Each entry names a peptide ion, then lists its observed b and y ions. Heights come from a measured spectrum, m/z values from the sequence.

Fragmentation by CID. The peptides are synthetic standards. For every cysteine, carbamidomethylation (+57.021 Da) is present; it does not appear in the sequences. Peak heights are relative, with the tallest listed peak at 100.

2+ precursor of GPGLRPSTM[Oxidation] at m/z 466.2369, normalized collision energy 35
155.0815	11	b2
166.0532	31	y1
212.1030	14	b3
241.1477	1	b5++
267.1009	14	y2
289.6741	1	b6++
325.1870	21	b4
333.1901	1	b7++
354.1329	2	y3
360.6891	2	y6++
383.7140	8	b8++
389.1998	5	y7++
437.7262	44	y8++
451.1857	100	y4
481.2881	99	b5
578.3409	5	b6
607.2868	86	y5
665.3729	13	b7
720.3709	13	y6
766.4206	54	b8
777.3923	64	y7
874.4451	1	y8

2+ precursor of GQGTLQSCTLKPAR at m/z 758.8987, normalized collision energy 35
243.1088	1	b3
246.1561	1	y2
343.2088	100	y3
344.1565	15	b4
423.2367	2	y7++
457.2405	4	b5
466.7527	1	y8++
471.3038	43	y4
530.7820	6	y9++
584.3879	15	y5
585.2991	8	b6
587.3240	16	y10++
587.7979	16	b11++
636.3243	2	b12++
637.8479	15	y11++
666.3586	63	y12++
671.8428	1	b13++
672.3311	3	b7
685.4355	19	y6
730.3879	4	y13++
832.3618	3	b8
845.4662	24	y7
932.4982	76	y8
933.4095	35	b9
1046.4935	18	b10
1060.5568	58	y9
1173.6409	17	y10
1174.5885	44	b11
1271.6412	1	b12
1274.6885	2	y11
1331.7100	10	y12
1342.6783	5	b13

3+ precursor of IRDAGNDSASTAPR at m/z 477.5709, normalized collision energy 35
136.5895	1	y2++
172.1080	1	y3++
175.1190	1	y1
222.6319	1	y4++
228.6319	1	b4++
270.1924	1	b2
272.1717	15	y2
343.2088	34	y3
345.1825	4	y7++
385.2194	3	b3
444.2565	35	y4
456.2565	2	b4
488.2281	1	y10++
494.2281	32	b10++
513.2780	5	b5
523.7467	1	y11++
531.2885	100	y5
544.7520	27	b11++
580.2706	9	b12++
581.2602	8	y12++
602.3256	27	y6
627.3209	6	b6
659.3107	1	y13++
689.3577	5	y7
742.3478	13	b7
804.3846	1	y8
829.3799	10	b8
900.4170	12	b9
918.4276	1	y9
975.4490	1	y10
987.4490	1	b10
1046.4861	1	y11
1088.4967	1	b11

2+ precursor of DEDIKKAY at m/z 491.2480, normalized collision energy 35
182.0812	29	y1
245.0768	24	b2
253.1183	12	y2
255.1577	1	y4++
301.1450	2	b5++
311.6998	21	y5++
360.1038	49	b3
365.1925	2	b6++
369.2133	67	y6++
381.2133	22	y3
400.7111	21	b7++
433.7346	100	y7++
473.1878	31	b4
509.3082	40	y4
601.2828	1	b5
622.3923	36	y5
729.3777	17	b6
737.4192	37	y6
800.4149	19	b7
866.4618	1	y7

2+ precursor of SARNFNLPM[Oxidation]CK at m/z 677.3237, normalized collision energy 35
307.1435	10	y2
315.1775	3	b3
332.6615	1	y5++
402.2116	1	b7++
429.2205	2	b4
454.1789	7	y3
463.2172	1	y7++
520.2386	4	y8++
524.2557	1	b9++
551.2316	66	y4
576.2889	8	b5
598.2892	5	y9++
604.2710	6	b10++
664.3157	11	y5
690.3318	16	b6
778.3586	4	y6
803.4158	100	b7
900.4686	4	b8
925.4270	2	y7
1039.4700	4	y8
1047.5040	12	b9
1195.5710	1	y9
1207.5347	11	b10
1266.6082	1	y10

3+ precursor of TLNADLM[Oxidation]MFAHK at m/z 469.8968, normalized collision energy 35
147.1128	1	y1
178.1080	1	y3++
215.1390	7	b2
284.1717	1	y2
317.1625	1	y5++
329.1819	1	b3
355.2088	1	y3
390.6802	1	y6++
400.2191	1	b4
447.2222	2	y7++
502.2773	1	y4
504.7357	2	y8++
515.2460	1	b5
540.2543	4	y9++
597.2758	100	y10++
628.3301	1	b6
631.2888	1	b11++
633.3177	1	y5
653.8177	4	y11++
775.3655	1	b7
780.3531	1	y6
893.4372	1	y7
906.4059	1	b8
1008.4641	1	y8
1053.4744	1	b9
1079.5012	1	y9

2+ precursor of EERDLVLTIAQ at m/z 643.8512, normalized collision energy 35
218.1135	36	y2
259.0925	1	b2
322.1559	1	b5++
331.1976	16	y3
371.6901	1	b6++
415.1936	3	b3
428.2322	1	b7++
432.2453	38	y4
478.7560	5	b8++
530.2205	5	b4
535.2980	15	b9++
545.3293	31	y5
570.8166	43	b10++
742.3730	34	b6
757.4818	1	y7
855.4570	54	b7
872.5088	1	y8
956.5048	34	b8
1028.6099	3	y9
1069.5887	100	b9
1140.6259	68	b10
1157.6525	1	y10

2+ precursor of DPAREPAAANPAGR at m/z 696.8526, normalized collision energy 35
213.0870	1	b2
232.1404	1	y2
284.1241	1	b3
303.1775	1	y3
364.1959	1	y8++
369.1825	1	b7++
400.2303	1	y4
412.7223	1	y9++
440.2196	1	b9++
440.2252	1	b4
477.2436	1	y10++
497.2411	1	b10++
514.2732	1	y5
545.7675	1	b11++
555.2941	1	y11++
569.2678	1	b5
581.2860	1	b12++
585.3104	1	y6
590.8127	2	y12++
639.3391	100	y13++
656.3475	1	y7
666.3206	1	b6
727.3846	1	y8
737.3577	1	b7
808.3948	1	b8
824.4373	2	y9
879.4319	1	b9
953.4799	1	y10
993.4749	1	b10
1090.5276	1	b11
1109.5811	1	y11
1161.5647	1	b12
1218.5862	1	b13

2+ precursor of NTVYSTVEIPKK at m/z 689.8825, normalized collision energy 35
216.0979	9	b2
275.2078	2	y2
315.1663	16	b3
357.2314	1	y6++
372.2605	37	y3
451.2713	2	y8++
478.2296	6	b4
485.3446	23	y4
532.8030	5	y9++
565.2617	2	b5
582.3372	28	y10++
614.3872	17	y5
632.8610	10	y11++
666.3093	2	b6
713.4556	14	y6
765.3777	2	b7
814.5033	20	y7
894.4203	9	b8
901.5353	59	y8
1007.5044	8	b9
1064.5986	100	y9
1104.5571	1	b10
1163.6670	23	y10
1232.6521	1	b11
1264.7147	1	y11

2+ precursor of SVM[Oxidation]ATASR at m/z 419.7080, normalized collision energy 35
175.1190	2	y1
187.1077	24	b2
253.1401	1	y5++
262.1510	6	y2
326.6578	100	y6++
333.1881	13	y3
334.1431	17	b3
376.1920	8	y7++
405.1802	11	b4
434.2358	17	y4
505.2729	40	y5
506.2279	16	b5
577.2650	1	b6
652.3083	90	y6
664.2971	1	b7
751.3767	1	y7

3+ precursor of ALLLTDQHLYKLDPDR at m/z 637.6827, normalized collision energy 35
185.1284	2	b2
290.1459	1	y2
298.2125	11	b3
372.2060	2	y6++
387.1987	26	y3
411.2966	5	b4
453.7376	3	y7++
502.2256	5	y4
503.2900	1	b9++
510.2797	3	y8++
512.3442	2	b5
578.8091	4	y9++
584.8217	3	b10++
615.3097	10	y5
627.3712	2	b6
642.8384	4	y10++
648.8691	1	b11++
700.3519	21	y11++
705.4112	4	b12++
743.4046	1	y6
750.8757	100	y12++
755.4298	2	b7
762.9247	25	b13++
807.4177	88	y13++
811.4510	1	b14++
863.9598	77	y14++
868.9645	15	b15++
892.4887	1	b8
906.4680	2	y7
920.5018	1	y15++
1005.5728	1	b9
1019.5520	1	y8
1156.6110	1	y9
1168.6361	3	b10
1284.6696	1	y10

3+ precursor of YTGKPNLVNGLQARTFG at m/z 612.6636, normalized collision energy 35
223.1077	6	y2
265.1183	3	b2
274.1474	1	b5++
276.1505	2	y5++
322.1397	4	b3
324.1554	5	y3
331.1689	7	b6++
340.1797	12	y6++
387.7109	5	b7++
396.7218	13	y7++
425.2325	8	y8++
437.2451	20	b8++
450.2347	7	b4
480.2565	28	y4
482.2540	20	y9++
494.2665	10	b9++
522.7773	16	b10++
531.7881	10	y10++
547.2875	30	b5
551.2936	33	y5
579.3193	47	b11++
643.3486	18	b12++
645.3517	5	y12++
661.3304	6	b6
678.8671	10	b13++
679.3522	100	y6
756.9177	26	b14++
757.9255	5	y14++
774.4145	23	b7
786.4363	28	y15++
792.4363	18	y7
807.4415	48	b15++
836.9601	11	y16++
849.4577	12	y8
873.4828	15	b8
963.5007	26	y9
987.5258	6	b9
1044.5472	3	b10
1062.5691	1	y10
1157.6313	3	b11

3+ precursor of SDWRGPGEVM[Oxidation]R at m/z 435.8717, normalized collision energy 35
175.1190	7	y1
203.0663	16	b2
211.1150	1	y3++
273.1270	2	b4++
275.6363	1	y4++
301.6377	1	b5++
304.1471	1	y5++
322.1544	4	y2
350.1641	4	b6++
352.6734	3	y6++
378.6748	3	b7++
381.1842	3	y7++
389.1456	2	b3
421.2228	10	y3
443.1961	2	b8++
459.2347	15	y8++
492.7303	2	b9++
545.2466	2	b4
550.2654	3	y4
552.2744	100	y9++
566.2480	1	b10++
602.2681	3	b5
607.2868	5	y5
609.7878	9	y10++
699.3209	1	b6
704.3396	1	y6
756.3423	1	b7
761.3610	1	y7
885.3849	1	b8
984.4534	1	b9